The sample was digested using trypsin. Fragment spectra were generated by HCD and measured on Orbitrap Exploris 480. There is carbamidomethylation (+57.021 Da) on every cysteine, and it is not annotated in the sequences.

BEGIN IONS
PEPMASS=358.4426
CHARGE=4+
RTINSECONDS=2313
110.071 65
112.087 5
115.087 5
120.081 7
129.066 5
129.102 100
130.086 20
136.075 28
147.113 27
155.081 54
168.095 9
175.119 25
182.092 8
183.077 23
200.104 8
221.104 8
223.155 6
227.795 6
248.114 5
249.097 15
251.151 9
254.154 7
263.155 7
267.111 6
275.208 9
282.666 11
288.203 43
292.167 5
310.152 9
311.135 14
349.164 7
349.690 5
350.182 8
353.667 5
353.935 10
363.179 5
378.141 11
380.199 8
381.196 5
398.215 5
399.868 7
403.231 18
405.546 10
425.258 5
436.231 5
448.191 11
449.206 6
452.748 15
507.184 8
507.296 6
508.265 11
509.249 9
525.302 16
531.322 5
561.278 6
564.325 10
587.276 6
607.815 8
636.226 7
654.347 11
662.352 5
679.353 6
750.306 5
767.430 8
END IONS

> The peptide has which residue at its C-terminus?
Lysine (K)

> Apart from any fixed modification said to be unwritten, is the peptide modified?
None to report.

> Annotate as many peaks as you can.
147.11: y1, 275.21: y2, 525.30: y4, 263.16: y4^2+, 654.35: y5, 767.43: y6, 452.75: y7^2+, 200.10: b2, 129.10: y1-H2O, 130.09: y1-NH3, 507.30: y4-H2O, 508.27: y8-NH3^2+, 607.82: y10-NH3^2+, 182.09: b2-H2O, 183.08: b2-NH3, 310.15: b3-H2O, 311.14: b3-NH3, 509.25: b5-H2O, 380.20: b7-H2O^2+, 353.94: precursor-H2O^4+, 110.07: immonium H, 136.08: immonium Y

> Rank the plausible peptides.
QAQAQHLESYKK [90%]